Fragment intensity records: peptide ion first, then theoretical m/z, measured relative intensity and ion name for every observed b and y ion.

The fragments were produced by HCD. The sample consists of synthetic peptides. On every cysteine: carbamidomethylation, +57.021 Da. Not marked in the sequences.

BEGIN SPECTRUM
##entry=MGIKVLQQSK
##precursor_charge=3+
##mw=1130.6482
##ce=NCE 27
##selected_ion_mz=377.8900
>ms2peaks
500.811: 100 y9^2+,
702.414: 64 y6,
415.758: 59 y7^2+,
603.346: 52 y5,
830.509: 25 y7,
490.262: 16 y4,
147.113: 14 y1,
234.145: 12 y2,
472.300: 7 y8^2+,
189.069: 5 b2,
529.317: 3 b5,
302.177: 2 y5^2+,
642.401: 2 b6,
430.248: 1 b4
END SPECTRUM

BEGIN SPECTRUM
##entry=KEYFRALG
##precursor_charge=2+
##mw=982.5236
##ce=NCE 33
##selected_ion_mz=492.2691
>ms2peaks
855.436: 100 y7,
726.393: 91 y6,
563.330: 18 y5,
416.262: 5 y4,
258.145: 4 b2,
454.753: 3 b7^2+,
362.692: 2 b5^2+,
189.123: 1 y2,
398.211: 1 b6^2+,
421.208: 1 b3,
724.378: 1 b5
END SPECTRUM

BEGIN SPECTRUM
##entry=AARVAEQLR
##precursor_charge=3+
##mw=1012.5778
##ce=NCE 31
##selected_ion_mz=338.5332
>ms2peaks
471.778: 100 y8^2+,
175.119: 90 y1,
416.262: 68 y3,
288.203: 67 y2,
469.288: 51 b5,
299.183: 48 b3,
398.251: 41 b4,
545.304: 33 y4,
436.259: 27 y7^2+,
598.331: 21 b6,
616.341: 17 y5,
143.081: 9 b2,
715.410: 8 y6,
199.629: 7 b4^2+,
150.095: 3 b3^2+,
235.148: 3 b5^2+,
726.389: 2 b7,
299.669: 1 b6^2+
END SPECTRUM

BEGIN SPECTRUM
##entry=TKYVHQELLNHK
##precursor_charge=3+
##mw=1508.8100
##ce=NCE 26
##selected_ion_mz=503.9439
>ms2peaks
640.841: 100 y10^2+,
509.775: 22 y8^2+,
230.150: 14 b2,
559.309: 11 y9^2+,
629.341: 10 b5,
624.383: 7 y5,
704.888: 7 y11^2+,
753.425: 7 y6,
379.203: 5 b6^2+,
441.246: 5 y7^2+,
443.725: 5 b7^2+,
881.484: 5 y7,
147.113: 4 y1,
393.213: 4 b3,
500.267: 4 b8^2+,
511.299: 4 y4,
682.359: 4 b11^2+,
284.172: 3 y2,
315.174: 3 b5^2+,
398.215: 3 y3,
613.830: 3 b10^2+,
1018.543: 3 y8
END SPECTRUM

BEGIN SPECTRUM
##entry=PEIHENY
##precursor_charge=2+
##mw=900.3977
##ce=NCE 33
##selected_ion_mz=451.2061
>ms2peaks
477.246: 100 b4,
227.103: 97 b2,
303.648: 80 b5^2+,
182.081: 74 y1,
360.669: 70 b6^2+,
606.288: 68 b5,
239.126: 53 b4^2+,
562.226: 43 y4,
340.187: 36 b3,
804.352: 33 y6,
338.158: 31 y5^2+,
675.310: 27 y5,
296.124: 25 y2,
720.331: 22 b6,
425.167: 5 y3
END SPECTRUM

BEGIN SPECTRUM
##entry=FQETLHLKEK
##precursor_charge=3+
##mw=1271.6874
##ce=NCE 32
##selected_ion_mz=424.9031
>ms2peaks
517.334: 100 y4,
654.393: 92 y5,
404.250: 84 y3,
147.113: 74 y1,
327.700: 54 y5^2+,
276.155: 52 y2,
499.287: 40 y8^2+,
434.766: 32 y7^2+,
868.525: 30 y7,
767.477: 26 y6,
384.242: 24 y6^2+,
276.134: 20 b2,
563.317: 18 y9^2+,
435.229: 14 b7^2+
END SPECTRUM

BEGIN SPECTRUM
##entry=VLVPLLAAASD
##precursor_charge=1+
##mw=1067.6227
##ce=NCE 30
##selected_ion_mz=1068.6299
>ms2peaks
757.409: 100 y8,
213.160: 58 b2,
635.449: 42 b6,
706.486: 33 b7,
777.523: 33 b8,
522.365: 32 b5,
409.281: 28 b4,
312.228: 25 b3,
547.272: 18 y6,
848.560: 13 b9,
221.077: 12 y2,
434.188: 12 y5,
292.114: 8 y3,
856.477: 8 y9,
363.151: 5 y4
END SPECTRUM

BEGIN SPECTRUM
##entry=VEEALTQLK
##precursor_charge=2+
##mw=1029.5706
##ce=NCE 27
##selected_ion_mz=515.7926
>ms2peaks
802.467: 100 y7,
229.118: 61 b2,
673.424: 31 y6,
931.509: 29 y8,
489.303: 24 y4,
602.387: 19 y5,
358.161: 10 b3,
388.255: 6 y3,
429.198: 5 b4,
147.113: 4 y1,
260.197: 4 y2,
542.282: 1 b5
END SPECTRUM

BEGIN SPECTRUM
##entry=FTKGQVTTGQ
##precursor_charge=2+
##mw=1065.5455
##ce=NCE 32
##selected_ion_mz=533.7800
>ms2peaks
147.076: 100 y1,
204.098: 89 y2,
661.367: 31 b6,
305.146: 28 y3,
562.298: 23 b5,
818.437: 17 y8,
406.193: 16 y4,
762.414: 16 b7,
863.462: 13 b8,
920.484: 13 b9,
249.123: 12 b2,
919.484: 9 y9,
505.262: 7 y5,
377.218: 6 b3,
690.342: 5 y7,
434.240: 3 b4
END SPECTRUM

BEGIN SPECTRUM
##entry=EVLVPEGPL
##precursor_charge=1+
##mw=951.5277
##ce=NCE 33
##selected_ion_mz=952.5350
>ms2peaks
512.271: 100 y5,
286.176: 30 y3,
342.202: 28 b3,
229.118: 19 b2,
229.155: 15 y2,
415.219: 4 y4,
611.340: 4 y6,
441.271: 3 b4
END SPECTRUM

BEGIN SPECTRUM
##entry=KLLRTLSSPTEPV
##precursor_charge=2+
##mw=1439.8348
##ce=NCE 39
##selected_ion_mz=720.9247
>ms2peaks
215.139: 100 y2,
1226.710: 13 b11,
899.567: 8 b8,
118.086: 5 y1,
511.371: 3 b4,
450.287: 2 b8^2+,
725.503: 2 b6,
812.535: 2 b7,
1097.668: 2 b10,
612.419: 1 b5
END SPECTRUM

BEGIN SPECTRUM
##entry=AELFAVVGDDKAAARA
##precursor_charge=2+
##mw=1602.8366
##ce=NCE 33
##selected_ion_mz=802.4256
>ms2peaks
973.506: 100 y10,
874.438: 97 y9,
314.171: 60 b3,
201.087: 55 b2,
1072.575: 53 y11,
1143.612: 47 y12,
702.389: 36 y7,
587.362: 34 y6,
532.277: 29 b5,
645.844: 22 y13^2+,
487.257: 20 y10^2+,
1290.680: 19 y13,
461.239: 18 b4,
572.309: 18 y12^2+,
631.345: 17 b6,
536.791: 15 y11^2+,
817.416: 12 y8,
459.267: 11 y5,
388.230: 7 y4,
437.723: 5 y9^2+,
246.156: 4 y2,
317.193: 4 y3,
766.907: 4 y15^2+,
1403.764: 4 y14,
902.462: 3 b9,
730.413: 2 b7,
757.902: 2 b15^2+
END SPECTRUM

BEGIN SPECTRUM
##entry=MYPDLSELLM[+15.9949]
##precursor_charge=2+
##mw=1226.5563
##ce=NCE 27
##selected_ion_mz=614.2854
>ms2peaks
166.053: 100 y1,
933.460: 45 y8,
279.137: 42 y2,
295.111: 19 b2,
949.434: 12 b8,
392.221: 11 y3,
620.275: 7 b5,
521.264: 5 y4,
1062.518: 5 b9,
608.296: 4 y5,
836.349: 4 b7,
707.307: 3 b6
END SPECTRUM